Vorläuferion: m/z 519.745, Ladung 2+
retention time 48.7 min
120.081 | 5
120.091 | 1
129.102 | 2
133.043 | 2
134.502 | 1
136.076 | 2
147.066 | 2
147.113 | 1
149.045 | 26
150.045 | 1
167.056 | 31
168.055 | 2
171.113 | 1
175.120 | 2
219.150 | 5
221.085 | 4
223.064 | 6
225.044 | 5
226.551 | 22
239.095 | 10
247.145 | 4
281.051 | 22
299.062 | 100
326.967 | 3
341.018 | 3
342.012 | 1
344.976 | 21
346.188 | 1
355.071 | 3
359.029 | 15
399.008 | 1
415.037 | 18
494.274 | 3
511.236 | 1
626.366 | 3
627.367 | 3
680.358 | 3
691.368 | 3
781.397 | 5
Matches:
1. C(+57.02)PTWTFAR: 0.90
Modified residues: carbamidomethylation on C1 | Calculated mass: 1037.4753 Da | Explained intensity: 6%
Marked peaks: 120.081 -> F immonium, 133.043 -> a1+, 175.120 -> y1+, 494.274 -> y4+, 511.236 -> parent-NH3++, 680.358 -> y5+, 781.397 -> y6+

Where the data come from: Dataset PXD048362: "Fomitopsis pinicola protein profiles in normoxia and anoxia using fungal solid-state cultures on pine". In terms of species, the sample is from Fomitopsis pinicola. Protein cleavage by trypsin. Measured on Orbitrap Exploris 480.